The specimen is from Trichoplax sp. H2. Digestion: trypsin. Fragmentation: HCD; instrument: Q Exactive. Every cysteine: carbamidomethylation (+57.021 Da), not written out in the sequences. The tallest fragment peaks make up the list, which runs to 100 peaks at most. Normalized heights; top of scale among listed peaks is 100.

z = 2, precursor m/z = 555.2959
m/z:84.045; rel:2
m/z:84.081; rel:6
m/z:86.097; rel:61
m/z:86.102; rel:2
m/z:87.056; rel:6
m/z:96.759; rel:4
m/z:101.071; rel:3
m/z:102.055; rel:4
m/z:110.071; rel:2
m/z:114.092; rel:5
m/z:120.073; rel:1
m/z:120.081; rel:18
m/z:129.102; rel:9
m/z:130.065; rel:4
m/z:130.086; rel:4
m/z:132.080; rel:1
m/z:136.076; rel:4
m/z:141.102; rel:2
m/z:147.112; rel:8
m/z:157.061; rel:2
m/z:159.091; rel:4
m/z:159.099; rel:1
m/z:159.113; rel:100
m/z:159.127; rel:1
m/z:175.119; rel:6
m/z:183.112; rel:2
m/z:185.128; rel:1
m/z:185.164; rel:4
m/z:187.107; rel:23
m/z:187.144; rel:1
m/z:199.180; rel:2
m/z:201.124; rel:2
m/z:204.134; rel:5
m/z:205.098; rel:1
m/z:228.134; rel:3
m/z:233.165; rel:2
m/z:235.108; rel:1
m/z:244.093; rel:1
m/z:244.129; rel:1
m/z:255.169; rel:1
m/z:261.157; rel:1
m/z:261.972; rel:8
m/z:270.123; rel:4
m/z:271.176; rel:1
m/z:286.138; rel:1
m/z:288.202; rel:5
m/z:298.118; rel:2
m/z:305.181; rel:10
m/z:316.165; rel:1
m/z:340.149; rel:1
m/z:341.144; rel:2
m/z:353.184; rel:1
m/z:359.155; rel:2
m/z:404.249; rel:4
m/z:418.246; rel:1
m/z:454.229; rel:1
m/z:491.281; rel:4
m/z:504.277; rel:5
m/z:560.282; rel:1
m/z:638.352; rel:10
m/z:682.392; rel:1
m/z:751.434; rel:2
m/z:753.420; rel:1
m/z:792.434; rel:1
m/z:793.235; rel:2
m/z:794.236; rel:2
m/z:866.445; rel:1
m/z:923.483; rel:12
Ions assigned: a(2) 159.113 | L/I immonium 86.097 | b(2) 187.107 | F immonium 120.081 | y(9) 923.483 | y(6) 638.352 | y(3) 305.181 | y(1)-H2O 129.102 | y(1) 147.112 | K-NH3 immonium 84.081 | y(2) 204.134 | y(1)-NH3 130.086 | y(5) 491.281 | y(4) 404.249 | int(VT-H2O) 183.112 | int(IF-CO) 233.165 | int(VT) 201.124 | b(4)-H2O 341.144 | y(7) 751.434 | b(4) 359.155 | b(3) 244.129 | int(IF) 261.157 | int(FS) 235.108 | int(GDI) 286.138 | b(5)-H2O 454.229
Best match: SVGDIFSVTGK, almost certain
Mods: none | Formula: C49H80N12O17 | Explained intensity: 73% | Bond coverage: 9 of 10 | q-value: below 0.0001 | Protein: Sorting nexin (TRIADDRAFT_52067, B3RLN7) | Protein positions: 394-404 | Precursor neutral mass: 1108.577 Da